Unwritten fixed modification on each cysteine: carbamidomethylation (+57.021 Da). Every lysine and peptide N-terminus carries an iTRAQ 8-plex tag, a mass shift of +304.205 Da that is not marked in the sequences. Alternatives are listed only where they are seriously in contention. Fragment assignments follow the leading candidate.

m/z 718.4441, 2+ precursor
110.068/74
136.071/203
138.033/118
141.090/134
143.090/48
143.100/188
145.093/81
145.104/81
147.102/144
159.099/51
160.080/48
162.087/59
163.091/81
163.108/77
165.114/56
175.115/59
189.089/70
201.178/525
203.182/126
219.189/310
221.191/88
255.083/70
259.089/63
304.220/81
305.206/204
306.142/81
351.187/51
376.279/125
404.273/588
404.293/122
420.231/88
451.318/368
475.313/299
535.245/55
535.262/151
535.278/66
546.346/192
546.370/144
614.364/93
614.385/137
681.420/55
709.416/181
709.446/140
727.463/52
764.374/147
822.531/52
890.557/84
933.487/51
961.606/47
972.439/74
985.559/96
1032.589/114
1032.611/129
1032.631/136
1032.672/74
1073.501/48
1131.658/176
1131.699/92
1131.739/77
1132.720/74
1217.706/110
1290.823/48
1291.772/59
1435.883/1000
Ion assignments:
* 451.318 = y1
* 614.385 = y2
* 727.463 = y3
* 1032.611 = y6
* 404.273 = b1
* 475.313 = b2
* 546.346 = b3
* 709.416 = b4
* 985.559 = b6
* 376.279 = a1
* 681.420 = a4
* 709.446 = p-H2O++
* 306.142 = internal-AAY
Putative peptide: VAAYIYK
Match confidence: high
Elemental formula: C55[13C]14H110N14[15N]2O16
Precursor mass error: +2.8 ppm
Intensity explained: 28%
Cleavages seen: 6 of 6
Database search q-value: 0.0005
Observed mass: 1434.874 Da

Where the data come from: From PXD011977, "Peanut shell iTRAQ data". The sample comes from Arachis hypogaea. Sample conditions: run type: fraction series; material: shell; extract: high-pH reversed-phase peptide fraction; itraq channels: mixed treatment conditions. Proteolytic enzyme: trypsin. The peptides were measured on TripleTOF 5600.